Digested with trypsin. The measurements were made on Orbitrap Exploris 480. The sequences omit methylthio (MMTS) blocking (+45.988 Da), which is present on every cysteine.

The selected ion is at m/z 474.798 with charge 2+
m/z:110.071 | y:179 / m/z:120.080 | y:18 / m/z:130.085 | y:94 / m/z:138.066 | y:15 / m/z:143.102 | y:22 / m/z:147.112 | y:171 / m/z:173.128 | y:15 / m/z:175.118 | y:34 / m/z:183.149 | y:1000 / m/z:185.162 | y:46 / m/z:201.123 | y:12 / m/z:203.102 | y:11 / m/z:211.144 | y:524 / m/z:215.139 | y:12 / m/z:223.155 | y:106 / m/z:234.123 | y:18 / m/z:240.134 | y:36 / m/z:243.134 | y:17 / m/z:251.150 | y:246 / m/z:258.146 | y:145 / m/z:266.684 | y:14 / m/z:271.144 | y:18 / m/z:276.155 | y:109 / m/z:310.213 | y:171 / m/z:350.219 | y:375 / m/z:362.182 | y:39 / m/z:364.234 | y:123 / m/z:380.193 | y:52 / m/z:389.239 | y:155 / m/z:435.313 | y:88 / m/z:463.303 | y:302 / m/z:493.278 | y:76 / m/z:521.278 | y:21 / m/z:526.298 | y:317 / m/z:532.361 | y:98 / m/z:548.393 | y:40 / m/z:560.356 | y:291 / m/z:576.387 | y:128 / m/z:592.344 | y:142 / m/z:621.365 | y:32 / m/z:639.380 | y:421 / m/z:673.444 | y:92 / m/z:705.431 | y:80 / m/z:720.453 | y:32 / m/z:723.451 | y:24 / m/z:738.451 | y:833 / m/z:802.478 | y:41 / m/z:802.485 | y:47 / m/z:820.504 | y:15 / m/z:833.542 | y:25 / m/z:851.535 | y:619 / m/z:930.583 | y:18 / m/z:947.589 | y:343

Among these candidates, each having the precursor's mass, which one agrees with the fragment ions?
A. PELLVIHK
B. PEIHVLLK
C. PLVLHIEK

Candidate C.

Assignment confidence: 99%
Peaks accounted for: y1 (147.112), y2 (276.155), y3 (389.239), y4 (526.298), y5 (639.380), y6 (738.451), y7 (851.535), b2 (211.144), b3 (310.213), b5 (560.356), b6 (673.444), b7 (802.485), y1-17 (130.085), y2-18 (258.146), a2 (183.149), a5 (532.361), internal IE-28 (215.139), internal LH-28 (223.155), internal IE (243.134), internal LH (251.150), internal VLH (350.219), internal HIE-18 (362.182), internal LHI (364.234), internal HIE (380.193), internal LVLH (463.303), internal LHIE (493.278), Imm-H (110.071)